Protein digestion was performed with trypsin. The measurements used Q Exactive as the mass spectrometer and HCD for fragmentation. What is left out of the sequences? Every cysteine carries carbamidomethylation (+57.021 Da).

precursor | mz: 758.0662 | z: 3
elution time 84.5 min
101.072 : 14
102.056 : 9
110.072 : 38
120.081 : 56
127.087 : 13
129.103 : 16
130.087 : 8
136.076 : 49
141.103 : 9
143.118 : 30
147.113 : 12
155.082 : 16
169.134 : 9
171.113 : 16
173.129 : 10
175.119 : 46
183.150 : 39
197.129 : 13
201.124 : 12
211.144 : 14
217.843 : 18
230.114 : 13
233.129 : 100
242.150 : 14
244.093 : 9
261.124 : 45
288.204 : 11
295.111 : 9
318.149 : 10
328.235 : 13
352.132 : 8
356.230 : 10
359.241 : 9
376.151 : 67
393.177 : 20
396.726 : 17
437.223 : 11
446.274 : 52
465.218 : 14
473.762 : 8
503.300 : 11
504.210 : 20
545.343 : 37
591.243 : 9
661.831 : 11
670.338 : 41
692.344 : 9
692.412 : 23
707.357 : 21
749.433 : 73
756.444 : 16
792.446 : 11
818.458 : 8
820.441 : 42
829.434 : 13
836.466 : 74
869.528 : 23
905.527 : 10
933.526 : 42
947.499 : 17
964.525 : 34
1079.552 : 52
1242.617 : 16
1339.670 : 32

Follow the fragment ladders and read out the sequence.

A neutral mass of 2271.177 Da follows from the precursor at m/z 758.0662 with charge 3+.

The y series is read from the C-terminus and starts from water plus a proton (19.018):
y1 175.119: +156.101 = R
y2 288.204: +113.085 = L/I
y3 359.241: +71.037 = A
y4 446.274: +87.033 = S
y5 545.343: +99.069 = V
y6 692.412: +147.069 = F
y7 749.433: +57.021 = G
y8 836.466: +87.033 = S
y9 964.525: +128.059 = Q
y10 1079.552: +115.027 = D
y11 1242.617: +163.065 = Y
y12 1339.670: +97.053 = P
Between the last y ion and the whole peptide (MH+): 932.51 = unidentified residues

b-ion ladder, read starting at the N-terminus, from a single proton (1.007):
b ion 356.230: +355.223 = unidentified residues
b ion 503.300: +147.070 = F
b ion 707.357: +204.057 = a gap (could be G + M(+15.99), in either order)
b ion 820.441: +113.084 = L/I
b ion 933.526: +113.085 = L/I

So far the sequence reads {355.223}F{204.057}LLPYDQSGFVSALR, with masses in place of the unread parts. Leu and Ile weigh the same, so both are written L.

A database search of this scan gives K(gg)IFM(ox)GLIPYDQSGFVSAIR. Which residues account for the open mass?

- K(gg)I: calculated 355.222, observed 355.223
- M(ox)G: calculated 204.057, observed 204.057
The whole peptide comes to 2271.172 Da, against 2271.177 measured.

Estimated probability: 99%
Peak identities: 101.072 imm Q, 120.081 imm F, 136.076 imm Y, 143.118 int(GL-CO), 171.113 int(GL), 175.119 y1, 183.150 int(IP-CO), 211.144 int(IP), 233.129 int(PY-CO), 244.093 int(DQ), 261.124 int(PY), 288.204 y2, 295.111 int(FM(ox)), 318.149 int(M(ox)GL), 328.235 a2, 352.132 int(FM(ox)G), 356.230 b2, 359.241 y3, 376.151 int(PYD), 446.274 y4, 465.218 int(IFM(ox)G), 473.762 y9-H2O(2+), 503.300 b3, 504.210 int(PYDQ), 545.343 y5, 591.243 int(PYDQS), 661.831 y12-NH3(2+), 670.338 y12(2+), 692.412 y6, 707.357 b5, 749.433 y7, 756.444 b6-CH4SO, 792.446 a6, 818.458 y8-H2O, 820.441 b6, 836.466 y8, 869.528 b7-CH4SO, 905.527 a7, 933.526 b7, 947.499 y9-NH3, 964.525 y9, 1079.552 y10, 1242.617 y11, 1339.670 y12